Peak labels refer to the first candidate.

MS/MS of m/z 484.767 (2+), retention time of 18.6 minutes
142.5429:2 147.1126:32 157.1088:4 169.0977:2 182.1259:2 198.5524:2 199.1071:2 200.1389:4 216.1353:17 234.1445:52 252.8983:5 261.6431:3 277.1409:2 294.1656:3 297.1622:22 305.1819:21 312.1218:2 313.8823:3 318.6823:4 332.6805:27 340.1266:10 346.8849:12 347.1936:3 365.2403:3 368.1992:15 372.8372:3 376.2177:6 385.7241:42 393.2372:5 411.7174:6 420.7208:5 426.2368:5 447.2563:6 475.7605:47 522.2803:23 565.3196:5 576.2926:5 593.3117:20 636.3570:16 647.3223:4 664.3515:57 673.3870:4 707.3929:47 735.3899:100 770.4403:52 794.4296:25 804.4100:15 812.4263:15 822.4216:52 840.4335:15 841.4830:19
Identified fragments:
147.11,y1
234.14,y2
305.18,y3
376.22,y4
447.26,y5
576.29,y6
812.43,y8
294.17,b2
393.24,b3
522.28,b4
261.64,b4²⁺
593.31,b5
297.16,b5²⁺
664.35,b6
332.68,b6²⁺
735.39,b7
368.20,b7²⁺
822.42,b8
411.72,b8²⁺
216.14,y2-H2O
277.14,b2-NH3
647.32,b6-NH3
804.41,b8-H2O
365.24,a3
565.32,a5
636.36,a6
707.39,a7
794.43,a8
475.76,prec-H2O²⁺
Candidate: RHVEAAASK
Certainty: 0.99
Elemental formula: C40H69N15O13 | Bond coverage: 8 of 8 | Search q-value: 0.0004 | Protein: SKP1-like protein 1A (SKP1A, Q39255) | Residues: 61-69 | Species: Arabidopsis thaliana | Observed mass: 967.519 Da

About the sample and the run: Sample from Arabidopsis thaliana. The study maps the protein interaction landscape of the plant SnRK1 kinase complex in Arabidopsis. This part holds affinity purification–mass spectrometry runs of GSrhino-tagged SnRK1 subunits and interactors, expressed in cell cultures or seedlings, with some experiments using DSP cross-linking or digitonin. Digestion: trypsin.